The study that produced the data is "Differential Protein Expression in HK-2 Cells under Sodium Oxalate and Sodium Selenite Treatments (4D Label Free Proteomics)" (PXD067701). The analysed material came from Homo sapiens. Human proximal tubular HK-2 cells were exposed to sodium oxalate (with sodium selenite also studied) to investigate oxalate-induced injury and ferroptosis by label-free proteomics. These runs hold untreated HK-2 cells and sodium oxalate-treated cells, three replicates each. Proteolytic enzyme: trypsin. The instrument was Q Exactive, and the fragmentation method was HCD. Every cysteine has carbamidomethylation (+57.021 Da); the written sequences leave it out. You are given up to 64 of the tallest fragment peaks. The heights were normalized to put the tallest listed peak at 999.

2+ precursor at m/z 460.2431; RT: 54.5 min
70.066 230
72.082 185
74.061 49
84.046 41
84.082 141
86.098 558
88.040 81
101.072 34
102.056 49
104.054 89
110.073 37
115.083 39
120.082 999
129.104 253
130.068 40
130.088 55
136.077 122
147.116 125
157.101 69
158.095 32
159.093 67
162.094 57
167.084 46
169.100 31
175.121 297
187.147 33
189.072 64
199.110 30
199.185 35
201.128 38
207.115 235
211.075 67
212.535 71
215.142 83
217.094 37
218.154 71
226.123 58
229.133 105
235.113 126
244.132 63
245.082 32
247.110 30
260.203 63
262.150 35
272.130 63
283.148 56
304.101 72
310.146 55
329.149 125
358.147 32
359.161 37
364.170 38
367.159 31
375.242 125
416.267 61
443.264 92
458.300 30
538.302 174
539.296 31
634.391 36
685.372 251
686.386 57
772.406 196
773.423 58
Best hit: FSFYLSR (prob. 0.99)
Mods: none | Formula: C45H62N10O11 | Calculated monoisotopic mass: 918.4600 Da | Share of listed intensity explained: 48% | Bond coverage: 6 of 6 | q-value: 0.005 | Protein: Cathepsin D (CTSD, P07339) | Taxon: Homo sapiens | Neutral mass: 918.472 Da | Order not shown by the fragments: none
Labelled peaks: immonium L/I at 86.098, immonium F at 120.082, immonium Y at 136.077, y1-NH3 at 158.095, y1 at 175.121, a2 at 207.115, b2 at 235.113, y2 at 262.150, b3-H2O at 364.170, y3 at 375.242, y4 at 538.302, y5 at 685.372, y6 at 772.406